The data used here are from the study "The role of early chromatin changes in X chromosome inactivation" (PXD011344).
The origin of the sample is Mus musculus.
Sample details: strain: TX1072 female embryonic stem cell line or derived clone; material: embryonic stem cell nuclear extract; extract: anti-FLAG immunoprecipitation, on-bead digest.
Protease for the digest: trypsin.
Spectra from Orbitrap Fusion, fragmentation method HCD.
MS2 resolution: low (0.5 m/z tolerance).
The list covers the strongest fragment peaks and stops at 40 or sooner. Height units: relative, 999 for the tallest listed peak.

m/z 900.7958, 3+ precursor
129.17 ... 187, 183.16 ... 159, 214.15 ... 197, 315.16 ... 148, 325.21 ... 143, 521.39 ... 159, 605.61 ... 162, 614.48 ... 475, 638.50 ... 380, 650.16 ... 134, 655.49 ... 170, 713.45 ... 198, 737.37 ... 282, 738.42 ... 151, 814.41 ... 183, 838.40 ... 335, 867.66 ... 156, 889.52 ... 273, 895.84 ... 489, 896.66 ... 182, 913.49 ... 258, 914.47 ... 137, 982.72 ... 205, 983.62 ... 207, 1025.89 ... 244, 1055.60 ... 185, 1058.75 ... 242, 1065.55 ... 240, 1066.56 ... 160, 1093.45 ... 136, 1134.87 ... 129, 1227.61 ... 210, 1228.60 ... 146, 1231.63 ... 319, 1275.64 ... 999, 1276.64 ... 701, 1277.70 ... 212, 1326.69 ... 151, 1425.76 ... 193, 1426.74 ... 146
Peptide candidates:
1. TRQQAQTVQADVVPINITGENFDR (0.99)
Modifications: none
Elemental formula: C114H186N36O40
Mass error: +1.1 ppm
Explained intensity: 61%
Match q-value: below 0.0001
From protein: Isoform 3 of NHS-like protein 1 (Nhsl1, Q8CAF4-3)
Protein positions: 159-182
Species: Mus musculus
Observed mass: 2699.366 Da
Residues the ladder does not order: T1-A5, Q6-T7, A10-D11, P14-I15, N16-I17, G19-R24
Labelled peaks:
mz,ion
1275.64,y11
1276.64,y11+i
614.48,b11(2+)
638.50,y11(2+)
838.40,y7
737.37,y6
913.49,b8
1058.75,y19(2+)
1065.55,y9
1227.61,b11
982.72,b18(2+)
713.45,b6 or b13(2+)
1425.76,b13
814.41,b7
1066.56,y9+i
521.39,b9(2+)
1326.69,b12
738.42,y6+i
1426.74,b13+i
1228.60,b11+i
914.47,b8+i